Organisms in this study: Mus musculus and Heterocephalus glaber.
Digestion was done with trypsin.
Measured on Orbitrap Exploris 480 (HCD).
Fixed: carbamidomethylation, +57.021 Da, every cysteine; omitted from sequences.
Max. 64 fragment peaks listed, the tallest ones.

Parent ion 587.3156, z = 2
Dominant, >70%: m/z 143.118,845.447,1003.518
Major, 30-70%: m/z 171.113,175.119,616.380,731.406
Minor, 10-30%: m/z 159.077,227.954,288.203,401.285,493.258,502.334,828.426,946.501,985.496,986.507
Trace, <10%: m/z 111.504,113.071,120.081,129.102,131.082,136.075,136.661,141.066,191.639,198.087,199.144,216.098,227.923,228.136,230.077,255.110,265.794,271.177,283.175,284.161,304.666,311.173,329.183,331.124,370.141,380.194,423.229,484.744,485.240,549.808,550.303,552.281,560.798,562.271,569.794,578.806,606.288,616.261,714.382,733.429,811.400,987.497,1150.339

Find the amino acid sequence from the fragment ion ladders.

Precursor m/z 587.3156 at 2+ works out to 1172.617 Da neutral mass.

With water plus a proton (19.018) as the starting point, the y ladder from the C-terminus reads:
y1 175.119: +156.101 = R
y2 288.203: +113.084 = L/I
y3 401.285: +113.082 = L/I
y4 502.334: +101.049 = T
y5 616.380: +114.046 = N
y6 731.406: +115.026 = D
y7 845.447: +114.041 = N
y8 946.501: +101.054 = T
y9 1003.518: +57.017 = G
Taking the last y ion from MH+ leaves 170.11 = a gap consistent with A + V, or G + L/I

b series read N-terminus first; origin at a proton (1.007):
b2 171.113: +170.106 = a gap consistent with A + V, or G + L/I
b3 228.136: +57.023 = G
b4 329.183: +101.047 = T

These steps get as far as [gap 170.106]GTNDNTLLR, leaving the gaps open. I and L are not distinguished.

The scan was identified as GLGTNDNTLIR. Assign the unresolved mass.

The gap of 170.106 is GL, calculated 170.106.
The peptide's calculated mass is 1172.615 Da.

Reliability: 99%
Marked peaks: y1 = 175.119, y2 = 288.203, y3 = 401.285, y4 = 502.334, y5 = 616.380, y6 = 731.406, y7 = 845.447, y7++ = 423.229, y8 = 946.501, y9 = 1003.518, b2 = 171.113, b3 = 228.136, b4 = 329.183, y2-NH3 = 271.177, y6-NH3 = 714.382, y7-NH3 = 828.426, y9-H2O = 985.496, y9-H2O++ = 493.258, y10-H2O++ = 549.808, b4-H2O = 311.173, a2 = 143.118, precursor-NH3++ = 578.806, internal GT-CO = 131.082, internal GT-H2O = 141.066, internal GT = 159.077, internal TN-H2O = 198.087, internal TN = 216.098, internal ND = 230.077, internal TND = 331.124, y9-H2O isotope = 986.507